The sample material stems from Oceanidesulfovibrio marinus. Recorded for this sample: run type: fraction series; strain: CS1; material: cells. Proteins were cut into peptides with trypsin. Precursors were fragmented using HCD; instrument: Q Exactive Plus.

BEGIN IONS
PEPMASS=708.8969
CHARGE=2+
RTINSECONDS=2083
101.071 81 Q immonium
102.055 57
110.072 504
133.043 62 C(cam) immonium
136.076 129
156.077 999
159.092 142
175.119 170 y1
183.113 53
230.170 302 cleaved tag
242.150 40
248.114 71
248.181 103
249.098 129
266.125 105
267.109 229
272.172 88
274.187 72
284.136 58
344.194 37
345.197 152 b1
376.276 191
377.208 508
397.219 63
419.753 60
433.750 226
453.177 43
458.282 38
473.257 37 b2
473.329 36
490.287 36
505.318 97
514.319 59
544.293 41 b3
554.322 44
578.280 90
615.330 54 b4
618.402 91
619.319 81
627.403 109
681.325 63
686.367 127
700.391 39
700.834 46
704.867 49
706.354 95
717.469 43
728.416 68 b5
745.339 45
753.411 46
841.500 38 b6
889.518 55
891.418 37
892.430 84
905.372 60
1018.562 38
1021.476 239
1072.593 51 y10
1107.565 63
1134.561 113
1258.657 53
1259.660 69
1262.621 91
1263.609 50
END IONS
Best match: [TMT6plex]-DQAALLGAC[Carbamidomethyl]LR
Match confidence: 90%
Calculated monoisotopic mass: 1415.7758 Da
Order not fixed by the main ion series: G7-L10